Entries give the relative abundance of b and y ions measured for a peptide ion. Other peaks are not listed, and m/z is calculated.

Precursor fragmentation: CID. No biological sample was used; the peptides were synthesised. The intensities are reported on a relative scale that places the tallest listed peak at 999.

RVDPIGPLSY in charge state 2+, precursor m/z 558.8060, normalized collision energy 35
182.081, 170 [y1]
256.177, 20 [b2]
269.113, 390 [y2]
319.685, 10 [b6^2]
368.211, 70 [b7^2]
371.204, 240 [b3]
382.197, 20 [y3]
424.753, 170 [b8^2]
468.257, 949 [b4]
479.250, 300 [y4]
536.271, 939 [y5]
581.341, 999 [b5]
638.362, 360 [b6]
649.356, 20 [y6]
735.415, 10 [b7]
746.408, 210 [y7]
848.499, 709 [b8]
861.435, 30 [y8]
935.531, 320 [b9]

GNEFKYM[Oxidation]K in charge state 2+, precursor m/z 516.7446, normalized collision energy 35
172.072, 285 [b2]
294.148, 238 [y2]
301.114, 333 [b3]
366.691, 95 [y5^2]
370.174, 48 [b6^2]
431.212, 523 [y6^2]
443.692, 285 [b7^2]
448.183, 190 [b4]
457.212, 999 [y3]
488.234, 428 [y7^2]
576.278, 48 [b5]
585.307, 476 [y4]
732.375, 999 [y5]
739.341, 190 [b6]
861.417, 333 [y6]
886.376, 333 [b7]

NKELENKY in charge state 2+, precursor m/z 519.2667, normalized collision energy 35
182.081, 380 [y1]
243.145, 571 [b2]
310.176, 143 [y2]
372.188, 571 [b3]
424.219, 571 [y3]
428.730, 428 [b7^2]
462.245, 428 [y7^2]
485.272, 571 [b4]
553.262, 190 [y4]
614.314, 619 [b5]
666.346, 714 [y5]
728.357, 238 [b6]
795.388, 999 [y6]
856.452, 523 [b7]

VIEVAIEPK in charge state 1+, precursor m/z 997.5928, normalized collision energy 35
342.202, 250 [b3]
373.208, 150 [y3]
441.271, 220 [b4]
486.292, 240 [y4]
512.308, 849 [b5]
557.329, 300 [y5]
625.392, 829 [b6]
656.398, 649 [y6]
754.435, 999 [b7]
785.440, 180 [y7]
851.487, 70 [b8]
898.524, 30 [y8]